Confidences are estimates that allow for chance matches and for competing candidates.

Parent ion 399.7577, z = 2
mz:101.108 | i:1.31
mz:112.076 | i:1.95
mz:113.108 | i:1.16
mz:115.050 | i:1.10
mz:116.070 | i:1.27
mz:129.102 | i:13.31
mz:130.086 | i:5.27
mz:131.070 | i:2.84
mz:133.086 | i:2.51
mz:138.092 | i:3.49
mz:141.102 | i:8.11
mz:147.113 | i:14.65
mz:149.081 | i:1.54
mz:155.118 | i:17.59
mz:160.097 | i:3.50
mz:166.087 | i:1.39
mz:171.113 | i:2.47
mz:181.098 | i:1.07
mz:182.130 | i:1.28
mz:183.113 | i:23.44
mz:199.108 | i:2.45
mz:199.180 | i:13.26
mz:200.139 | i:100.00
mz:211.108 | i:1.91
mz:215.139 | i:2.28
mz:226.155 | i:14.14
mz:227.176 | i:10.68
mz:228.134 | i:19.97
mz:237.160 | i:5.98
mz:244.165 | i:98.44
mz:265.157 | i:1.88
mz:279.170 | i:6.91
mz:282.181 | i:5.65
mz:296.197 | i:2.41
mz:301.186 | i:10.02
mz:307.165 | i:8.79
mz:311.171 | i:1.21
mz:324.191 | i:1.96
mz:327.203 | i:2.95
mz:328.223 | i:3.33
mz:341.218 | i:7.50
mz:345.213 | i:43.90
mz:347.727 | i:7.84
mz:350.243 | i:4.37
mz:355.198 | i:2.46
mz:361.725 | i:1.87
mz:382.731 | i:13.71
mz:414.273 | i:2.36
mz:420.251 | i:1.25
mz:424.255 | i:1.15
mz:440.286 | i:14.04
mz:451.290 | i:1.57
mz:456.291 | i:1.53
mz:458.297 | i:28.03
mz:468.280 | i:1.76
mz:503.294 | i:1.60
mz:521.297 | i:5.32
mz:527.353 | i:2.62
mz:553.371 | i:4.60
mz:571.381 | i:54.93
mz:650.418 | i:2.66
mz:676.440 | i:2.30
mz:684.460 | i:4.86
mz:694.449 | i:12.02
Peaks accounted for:
| m/z | ion |
|---|---|
| 101.11 | imm. K |
| 129.10 | y1-H2O |
| 130.09 | y1-NH3 |
| 147.11 | y1 |
| 171.11 | internal TP-CO |
| 181.10 | internal TP-H2O |
| 199.11 | internal TP |
| 199.18 | internal LL-CO |
| 200.14 | a2 |
| 211.11 | b2-NH3 |
| 215.14 | internal IT |
| 226.16 | y2-H2O |
| 227.18 | internal LL |
| 228.13 | b2 |
| 244.17 | y2 |
| 324.19 | b3-NH3 |
| 327.20 | y3-H2O |
| 328.22 | internal LIT |
| 341.22 | b3 |
| 345.21 | y3 |
| 440.29 | y4-H2O |
| 458.30 | y4 |
| 553.37 | y5-H2O |
| 571.38 | y5 |
| 684.46 | y6 |
Interpretation: NLLITPK
Probability: 0.99
Elemental formula: C37H67N9O10 | Precursor mass error: -0.3 ppm | Bond coverage: 6 of 6 | From protein: Stabilin-2 (STAB2, Q8WWQ8) | Neutral mass: 797.501 Da

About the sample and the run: Sample: Homo sapiens. Sample details: material: cultured cells incubated with human plasma; treatment: human plasma and biotin (TurboID proximity labeling); extract: streptavidin pull-down of biotinylated proteins. Protease used: trypsin. Acquired on Q Exactive with HCD.